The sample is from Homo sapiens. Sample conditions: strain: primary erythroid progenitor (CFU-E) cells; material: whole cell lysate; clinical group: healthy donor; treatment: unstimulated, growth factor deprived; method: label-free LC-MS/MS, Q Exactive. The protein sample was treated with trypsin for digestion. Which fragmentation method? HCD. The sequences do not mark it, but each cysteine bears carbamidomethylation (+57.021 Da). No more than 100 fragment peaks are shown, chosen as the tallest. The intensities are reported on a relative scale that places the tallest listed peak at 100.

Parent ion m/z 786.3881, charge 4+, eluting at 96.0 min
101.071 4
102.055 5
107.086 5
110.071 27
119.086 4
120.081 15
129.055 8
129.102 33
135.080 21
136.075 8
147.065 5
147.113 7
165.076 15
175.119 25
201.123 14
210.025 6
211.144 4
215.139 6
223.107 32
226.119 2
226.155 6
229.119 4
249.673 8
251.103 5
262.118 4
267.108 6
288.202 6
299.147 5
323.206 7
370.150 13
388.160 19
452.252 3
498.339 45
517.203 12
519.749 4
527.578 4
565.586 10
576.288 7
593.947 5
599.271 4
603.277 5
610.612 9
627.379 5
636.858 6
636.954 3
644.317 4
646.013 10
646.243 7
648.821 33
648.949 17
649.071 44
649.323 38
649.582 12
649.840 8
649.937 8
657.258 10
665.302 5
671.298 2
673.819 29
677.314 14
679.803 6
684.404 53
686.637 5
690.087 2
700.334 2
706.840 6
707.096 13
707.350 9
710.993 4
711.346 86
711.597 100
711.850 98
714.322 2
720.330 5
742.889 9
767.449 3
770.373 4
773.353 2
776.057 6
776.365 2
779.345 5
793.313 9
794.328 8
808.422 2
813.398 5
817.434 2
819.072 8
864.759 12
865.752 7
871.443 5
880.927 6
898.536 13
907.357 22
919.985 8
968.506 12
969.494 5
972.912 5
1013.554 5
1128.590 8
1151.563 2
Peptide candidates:
* SGRSYHEEFNPPKEPMKDDITGEPLIR (very strong)
Modifications: none
Chemical formula: C137H212N38O45S
Bond coverage: 15 of 26
Source protein: Adenylate kinase 2, mitochondrial (AK2, P54819)
Neutral mass: 3141.523 Da
Labelled peaks: y(1) = 175.119; y(2) = 288.202; y(4) = 498.339; y(4)²⁺ = 249.673; y(5) = 627.379; y(6) = 684.404; y(8) = 898.536; y(9) = 1013.554; y(10) = 1128.590; y(13)²⁺ = 742.889; y(16)²⁺ = 919.985; y(17)²⁺ = 968.506; y(17)³⁺ = 646.013; y(20)³⁺ = 776.057; y(21)³⁺ = 819.072; y(22)³⁺ = 864.759; y(24)⁴⁺ = 711.346; y(7)-H2O = 767.449; b(6)-NH3 = 671.298; int(PPK) = 323.206; int(SYH-H2O) = 370.150; int(SYH) = 388.160; int(PPKE) = 452.252; int(SYHE) = 517.203; int(PMKDDI) = 700.334; imm E = 102.055; imm H = 110.071; imm F = 120.081; imm Y = 136.075; y(24)⁴⁺ iso1 = 711.597; y(24)⁴⁺ iso2 = 711.850